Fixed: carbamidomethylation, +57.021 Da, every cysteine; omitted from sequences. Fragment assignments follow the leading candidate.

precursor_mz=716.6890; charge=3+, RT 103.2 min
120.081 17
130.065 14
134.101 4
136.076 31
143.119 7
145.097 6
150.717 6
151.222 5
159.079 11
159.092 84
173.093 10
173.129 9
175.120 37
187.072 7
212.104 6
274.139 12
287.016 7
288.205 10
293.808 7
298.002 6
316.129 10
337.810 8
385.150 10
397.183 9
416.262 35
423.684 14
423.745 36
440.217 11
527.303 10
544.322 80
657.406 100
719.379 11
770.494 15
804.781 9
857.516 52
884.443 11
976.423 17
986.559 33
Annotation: 136.076 is imm Y, 159.092 is imm W, 175.120 is y1, 212.104 is internal-PN, 288.205 is y2, 316.129 is internal-WE, 397.183 is b5, 416.262 is y3, 440.217 is internal-PNLD, 527.303 is y4-NH3, 544.322 is y4, 657.406 is y5, 770.494 is y6, 857.516 is y7, 976.423 is b10, 986.559 is y8
Call: AGGPNLDMGYWESLLQQLR - very high
Theoretical neutral mass: 2147.0470 Da; Precursor error: -0.8 ppm; Share of listed intensity explained: 70%; Organism: Homo sapiens; Measured neutral mass: 2147.045 Da

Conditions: Sample species: Homo sapiens. Sample conditions: method: LC-MS/MS Q Exactive. The digest was prepared with trypsin. Fragmentation was done with HCD.